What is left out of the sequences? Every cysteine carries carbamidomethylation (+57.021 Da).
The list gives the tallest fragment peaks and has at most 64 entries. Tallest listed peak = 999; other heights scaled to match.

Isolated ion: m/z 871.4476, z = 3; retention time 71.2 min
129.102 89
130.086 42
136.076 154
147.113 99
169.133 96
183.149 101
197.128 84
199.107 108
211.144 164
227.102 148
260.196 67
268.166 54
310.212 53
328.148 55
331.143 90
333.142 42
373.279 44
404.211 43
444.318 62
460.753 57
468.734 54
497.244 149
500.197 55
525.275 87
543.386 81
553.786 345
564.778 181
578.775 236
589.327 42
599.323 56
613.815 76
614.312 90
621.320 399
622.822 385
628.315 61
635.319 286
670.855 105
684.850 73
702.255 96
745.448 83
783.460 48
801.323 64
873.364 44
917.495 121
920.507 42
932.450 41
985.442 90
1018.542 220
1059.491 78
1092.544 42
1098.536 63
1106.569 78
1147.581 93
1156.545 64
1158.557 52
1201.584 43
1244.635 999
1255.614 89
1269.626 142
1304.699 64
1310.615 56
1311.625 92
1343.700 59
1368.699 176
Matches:
* IPVAM(ox)AIAHEGYVPETGDSDVALLK - confident
Mods: oxidation on M5
Formula: C116H186N28O38S
Monoisotopic mass: 2611.3204 Da
Precursor mass error: +0.2 ppm
Intensity explained: 69%
Bonds covered: 17 of 24
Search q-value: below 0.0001
Measured neutral mass: 2611.321 Da
Order not fixed by the main ion series: I1-P2, A4-A6, I7-H9, G17-D18, S19-D20
Peaks accounted for: 147.113 y1 | 260.196 y2 | 373.279 y3 | 444.318 y4 | 543.386 y5 | 745.448 y7 | 917.495 y9 | 1018.542 y10 | 1147.581 y11 | 1244.635 y12 | 622.822 y12^2 | 1343.700 y13 | 1201.584 y23^2 | 211.144 b2 | 310.212 b3 | 599.323 b6 | 920.507 b9 | 460.753 b9^2 | 525.275 b10^2 | 1106.569 b11 | 553.786 b11^2 | 1269.626 b12 | 635.319 b12^2 | 1368.699 b13 | 684.850 b13^2 | 129.102 y1-H2O | 130.086 y1-NH3 | 613.815 y12-H2O^2 | 614.312 y12-NH3^2 | 1304.699 b13-CH4SO | 183.149 a2 | 169.133 int. PV-CO | 197.128 int. PV | 199.107 int. PE-CO | 227.102 int. PE | 268.166 int. PVA | 328.148 int. PET | 500.197 int. PETGD | 136.076 immonium Y

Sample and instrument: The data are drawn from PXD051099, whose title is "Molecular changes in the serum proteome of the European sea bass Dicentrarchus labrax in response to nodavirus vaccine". Origin (species): Dicentrarchus labrax. Digestion: trypsin. The data come from Orbitrap Exploris 480.